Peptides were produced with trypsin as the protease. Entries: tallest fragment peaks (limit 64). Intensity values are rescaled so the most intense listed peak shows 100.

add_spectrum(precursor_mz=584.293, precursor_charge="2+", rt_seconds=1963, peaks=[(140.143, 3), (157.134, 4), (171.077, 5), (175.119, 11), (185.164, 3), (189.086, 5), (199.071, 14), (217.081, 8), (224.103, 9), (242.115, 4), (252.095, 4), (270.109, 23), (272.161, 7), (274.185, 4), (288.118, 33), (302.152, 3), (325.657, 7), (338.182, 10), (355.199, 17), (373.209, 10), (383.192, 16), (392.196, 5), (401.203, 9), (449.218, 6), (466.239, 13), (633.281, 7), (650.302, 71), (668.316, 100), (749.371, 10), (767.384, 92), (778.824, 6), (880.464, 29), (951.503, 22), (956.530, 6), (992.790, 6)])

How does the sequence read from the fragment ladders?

The precursor has m/z 584.293 and charge 2+, which gives a neutral mass of 1166.571 Da.

In the y series, reading runs from the C-terminus and begins at water plus a proton (19.018):
y1 175.119: +156.101 = R
y2 338.182: +163.063 = Y
y3 466.239: +128.057 = Q
y(n) 668.316: +202.077 = perhaps A + M, or C + V, or D + S, or T + T (order unknown)
y(n) 767.384: +99.068 = V
y(n) 880.464: +113.080 = L/I
y(n) 951.503: +71.039 = A
From the end of the y ladder to the whole peptide (MH+): 216.08 = perhaps C + L/I, or D + T, or E + S (order unknown)

From the N-terminus, the b series, with one proton (1.007) as its origin:
b2 217.081: +216.074 = perhaps C + L/I, or D + T, or E + S (order unknown)
b3 288.118: +71.037 = A
b4 401.203: +113.085 = L/I

These singly charged ions give only part of the sequence: <gap 216.074>ALV<gap 202.077>QYR. Leu and Ile weigh the same, so both are written L.

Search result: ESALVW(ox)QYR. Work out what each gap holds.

216.074: ES, 216.075 by calculation
202.077: W(ox), 202.074 by calculation
Calculated mass 1166.572 Da; observed 1166.571 Da.

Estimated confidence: 90%
Matched peaks: 175.119 -> y1; 338.182 -> y2; 466.239 -> y3; 668.316 -> y4; 767.384 -> y5; 880.464 -> y6; 951.503 -> y7; 217.081 -> b2; 288.118 -> b3; 401.203 -> b4; 449.218 -> y3-NH3; 650.302 -> y4-H2O; 199.071 -> b2-H2O; 270.109 -> b3-H2O; 383.192 -> b4-H2O; 189.086 -> a2; 373.209 -> a4; 272.161 -> internal-SAL; 302.152 -> internal-VW(ox)